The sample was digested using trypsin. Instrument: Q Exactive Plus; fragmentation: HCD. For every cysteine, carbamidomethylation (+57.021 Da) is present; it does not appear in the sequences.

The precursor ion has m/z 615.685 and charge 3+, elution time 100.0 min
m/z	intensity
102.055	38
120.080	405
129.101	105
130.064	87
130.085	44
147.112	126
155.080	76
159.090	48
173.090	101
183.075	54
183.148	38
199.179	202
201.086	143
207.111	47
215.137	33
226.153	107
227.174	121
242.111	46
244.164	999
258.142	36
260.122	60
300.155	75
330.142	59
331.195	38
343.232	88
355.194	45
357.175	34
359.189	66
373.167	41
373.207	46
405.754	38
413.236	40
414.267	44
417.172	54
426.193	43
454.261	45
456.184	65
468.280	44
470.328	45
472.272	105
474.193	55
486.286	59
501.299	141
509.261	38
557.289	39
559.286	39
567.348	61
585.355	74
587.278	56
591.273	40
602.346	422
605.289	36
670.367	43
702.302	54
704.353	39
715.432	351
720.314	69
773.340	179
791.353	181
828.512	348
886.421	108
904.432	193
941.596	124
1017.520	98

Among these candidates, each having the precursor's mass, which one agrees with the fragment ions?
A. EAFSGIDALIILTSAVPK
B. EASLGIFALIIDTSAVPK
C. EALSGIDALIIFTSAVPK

Answer: A

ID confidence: high
Identified fragments: y2 at 244.164, y6 at 602.346, Imm-F at 120.080, y7 at 715.432, y8 at 828.512, int(LI-CO) at 199.179, b9 at 904.432, b8 at 791.353, b8-H2O at 773.340, b2 at 201.086, y5 at 501.299, y1 at 147.112, y9 at 941.596, int(LI) at 227.174, b9-H2O at 886.421, y2-H2O at 226.153, y1-H2O at 129.101, a2 at 173.090, b10 at 1017.520, y3 at 343.232, int(IDA) at 300.155, b7 at 720.314, int(TSAV) at 359.189, int(TSA) at 260.122, b3-H2O at 330.142, b6-H2O at 587.278, b5-H2O at 474.193, b2-H2O at 183.075, b4-H2O at 417.172, b7-H2O at 702.302, int(TSA-H2O) at 242.111, int(LTSA) at 373.207, int(SAVP) at 355.194, y1-NH3 at 130.085, y4 at 414.267, int(SGID) at 373.167, int(IDAL) at 413.236, a1 at 102.055, y8-H2O 2+ at 405.754, int(SGI) at 258.142, b6 at 605.289, int(GIDA) at 357.175, int(LT) at 215.137